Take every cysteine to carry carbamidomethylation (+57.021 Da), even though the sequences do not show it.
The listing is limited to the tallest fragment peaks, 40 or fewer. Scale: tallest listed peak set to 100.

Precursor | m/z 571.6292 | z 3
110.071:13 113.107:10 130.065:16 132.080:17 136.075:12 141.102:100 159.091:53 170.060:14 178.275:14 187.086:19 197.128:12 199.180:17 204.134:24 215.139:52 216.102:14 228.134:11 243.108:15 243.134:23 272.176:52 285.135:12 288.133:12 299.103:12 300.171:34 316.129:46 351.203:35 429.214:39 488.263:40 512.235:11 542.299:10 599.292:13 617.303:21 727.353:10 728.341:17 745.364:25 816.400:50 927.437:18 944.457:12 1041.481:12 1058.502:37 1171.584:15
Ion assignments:
110.071 imm H
159.091 imm W
204.134 y2
215.139 int. EL-CO
228.134 int. LN
243.108 int. NQ
243.134 int. EL
272.176 a2
285.135 int. HF
288.133 int. WE-CO
300.171 b2
316.129 int. WE
351.203 y3
429.214 b3
488.263 y4
542.299 b4
599.292 y5-H2O
617.303 y5
727.353 y6-H2O
728.341 y6-NH3
745.364 y6
816.400 y7
927.437 y8-NH3
944.457 y8
1041.481 y9-NH3
1058.502 y9
1171.584 y10
Sequence: IWELLNQAQEHFGK - high, 99%
Theoretical neutral mass: 1711.8682 Da; Precursor error: -1.4 ppm; Cleavages seen: 11 of 13; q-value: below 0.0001; Source protein: Serotransferrin (TF, P02787); Residues: 282-295; Measured neutral mass: 1711.866 Da; Stretches of unproven order: I1-W2, G13-K14

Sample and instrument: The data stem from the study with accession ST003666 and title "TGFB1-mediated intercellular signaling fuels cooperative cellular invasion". The origin of the sample is Homo sapiens. Recorded for this sample: material: conditioned medium; strain: leader subpopulation. The digestion used trypsin. MS2 spectra: HCD, acquired on Thermo Orbitrap Fusion Lumos Tribrid.